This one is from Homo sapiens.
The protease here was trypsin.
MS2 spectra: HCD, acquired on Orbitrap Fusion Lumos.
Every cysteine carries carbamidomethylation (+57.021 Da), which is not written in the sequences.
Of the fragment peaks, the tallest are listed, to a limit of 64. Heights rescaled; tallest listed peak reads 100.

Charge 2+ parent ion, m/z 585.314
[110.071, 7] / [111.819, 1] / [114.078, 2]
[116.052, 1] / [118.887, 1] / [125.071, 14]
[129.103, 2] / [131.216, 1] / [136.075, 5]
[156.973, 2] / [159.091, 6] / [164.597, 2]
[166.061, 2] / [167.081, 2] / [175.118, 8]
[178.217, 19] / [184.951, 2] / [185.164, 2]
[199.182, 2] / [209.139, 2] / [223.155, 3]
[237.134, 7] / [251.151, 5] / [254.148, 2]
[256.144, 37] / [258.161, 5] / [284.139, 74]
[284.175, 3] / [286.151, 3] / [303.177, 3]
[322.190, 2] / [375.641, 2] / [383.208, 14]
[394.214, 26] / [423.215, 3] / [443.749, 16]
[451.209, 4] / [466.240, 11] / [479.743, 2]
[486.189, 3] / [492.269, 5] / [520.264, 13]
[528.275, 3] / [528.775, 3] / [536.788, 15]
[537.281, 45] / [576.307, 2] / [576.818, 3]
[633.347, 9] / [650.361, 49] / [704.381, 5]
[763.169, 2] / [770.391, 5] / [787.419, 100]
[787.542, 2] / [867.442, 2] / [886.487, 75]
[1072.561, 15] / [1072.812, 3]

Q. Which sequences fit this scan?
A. PWVHLAYQR 99%

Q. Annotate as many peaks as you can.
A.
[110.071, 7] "immonium H" / [111.819, 1] "unassigned" / [114.078, 2] "unassigned"
[116.052, 1] "unassigned" / [118.887, 1] "unassigned" / [125.071, 14] "unassigned"
[129.103, 2] "unassigned" / [131.216, 1] "unassigned" / [136.075, 5] "immonium Y"
[156.973, 2] "unassigned" / [159.091, 6] "immonium W" / [164.597, 2] "unassigned"
[166.061, 2] "unassigned" / [167.081, 2] "unassigned" / [175.118, 8] "y1"
[178.217, 19] "unassigned" / [184.951, 2] "unassigned" / [185.164, 2] "unassigned"
[199.182, 2] "unassigned" / [209.139, 2] "int. VH-CO" / [223.155, 3] "int. HL-CO"
[237.134, 7] "int. VH" / [251.151, 5] "int. HL" / [254.148, 2] "unassigned"
[256.144, 37] "a2" / [258.161, 5] "unassigned" / [284.139, 74] "b2"
[284.175, 3] "unassigned" / [286.151, 3] "y2-NH3" / [303.177, 3] "y2"
[322.190, 2] "unassigned" / [375.641, 2] "unassigned" / [383.208, 14] "b3"
[394.214, 26] "y6++" / [423.215, 3] "int. WVH" / [443.749, 16] "y7++"
[451.209, 4] "unassigned" / [466.240, 11] "y3" / [479.743, 2] "unassigned"
[486.189, 3] "unassigned" / [492.269, 5] "a4" / [520.264, 13] "b4"
[528.275, 3] "y8-NH3++" / [528.775, 3] "y8-NH3++ isotope" / [536.788, 15] "y8++"
[537.281, 45] "y4" / [576.307, 2] "prec-H2O++" / [576.818, 3] "unassigned"
[633.347, 9] "b5" / [650.361, 49] "y5" / [704.381, 5] "b6"
[763.169, 2] "unassigned" / [770.391, 5] "y6-NH3" / [787.419, 100] "y6"
[787.542, 2] "unassigned" / [867.442, 2] "b7" / [886.487, 75] "y7"
[1072.561, 15] "y8" / [1072.812, 3] "unassigned"

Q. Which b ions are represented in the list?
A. b2, b3, b4, b5, b6 and b7.

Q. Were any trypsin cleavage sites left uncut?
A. No, none.

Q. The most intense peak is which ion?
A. m/z 787.419 is assigned as y6, that is, the last 6 residues (HLAYQR), charge 1+.